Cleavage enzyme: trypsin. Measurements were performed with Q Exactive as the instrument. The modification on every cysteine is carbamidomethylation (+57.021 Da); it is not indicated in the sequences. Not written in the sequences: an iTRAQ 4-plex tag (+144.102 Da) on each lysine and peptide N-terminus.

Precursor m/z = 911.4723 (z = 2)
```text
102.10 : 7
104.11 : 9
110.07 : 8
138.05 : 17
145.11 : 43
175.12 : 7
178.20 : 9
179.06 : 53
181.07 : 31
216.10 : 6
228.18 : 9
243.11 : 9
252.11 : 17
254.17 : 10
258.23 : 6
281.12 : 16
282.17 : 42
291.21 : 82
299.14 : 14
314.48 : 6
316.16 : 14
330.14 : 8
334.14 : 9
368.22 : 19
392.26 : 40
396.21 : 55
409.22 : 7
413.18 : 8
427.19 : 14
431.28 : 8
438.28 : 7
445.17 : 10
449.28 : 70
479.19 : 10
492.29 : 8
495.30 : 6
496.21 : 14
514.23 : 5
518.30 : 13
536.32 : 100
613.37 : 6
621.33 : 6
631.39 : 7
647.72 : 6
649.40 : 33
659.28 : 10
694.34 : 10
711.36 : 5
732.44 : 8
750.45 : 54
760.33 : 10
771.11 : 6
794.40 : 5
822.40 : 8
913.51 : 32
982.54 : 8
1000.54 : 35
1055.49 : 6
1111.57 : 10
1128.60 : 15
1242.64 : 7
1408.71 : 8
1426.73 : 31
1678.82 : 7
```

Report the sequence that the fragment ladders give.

The precursor's neutral mass is 1820.930 Da, given m/z 911.4723 and charge 2+.

Here is the y series, read from the C-terminus and starting from water plus a proton (19.018):
y1 291.21: +272.19 = K(+144.10)
y2 392.26: +101.05 = T
y3 449.28: +57.02 = G
y4 536.32: +87.04 = S
y5 649.40: +113.08 = L/I
y6 750.45: +101.05 = T
y7 913.51: +163.06 = Y
y8 1000.54: +87.03 = S
y9 1128.60: +128.06 = Q
y10 1242.64: +114.04 = N
y12 1426.73: +184.09 = a gap, perhaps P + S
How far from the last y ion to MH+? 395.21 = a gap, perhaps H + N, after taking off the terminal +144.10

The b ions, taken from the N-terminus, build up from a proton (1.007):
b1 282.17: +281.16 = H with the terminal +144.10
b2 396.21: +114.04 = N
b? 694.34: +298.13 = a gap, not read here
b? 822.40: +128.06 = Q

These singly charged ions give only part of the sequence: HN<gap 184.09>NQSYTLSGTK. Mass does not tell L from I, so L stands for either.

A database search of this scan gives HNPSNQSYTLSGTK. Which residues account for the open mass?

The gap of 184.09 is PS, calculated 184.085.
Whole peptide: calculated 1820.926 Da, measured 1820.930.

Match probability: 99%
Fragment ions:
536.32	y4
291.21	y1
449.28	y3
396.21	b2
750.45	y6
145.11	tag ion
282.17	b1
392.26	y2
1000.54	y8
649.40	y5
913.51	y7
1426.73	y12
368.22	a2
281.12	internal NPS-H2O
1128.60	y9
427.19	internal PSNQ
299.14	internal NPS
518.30	y4-H2O
1111.57	y9-NH3
254.17	a1
694.34	b5
243.11	internal NQ
1408.71	y12-H2O
822.40	b6
732.44	y6-H2O
982.54	y8-H2O
413.18	internal NPSN
330.14	internal SNQ
431.28	y3-H2O
110.07	immonium H
1242.64	y10
631.39	y5-H2O
216.10	internal QS
514.23	internal PSNQS
794.40	a6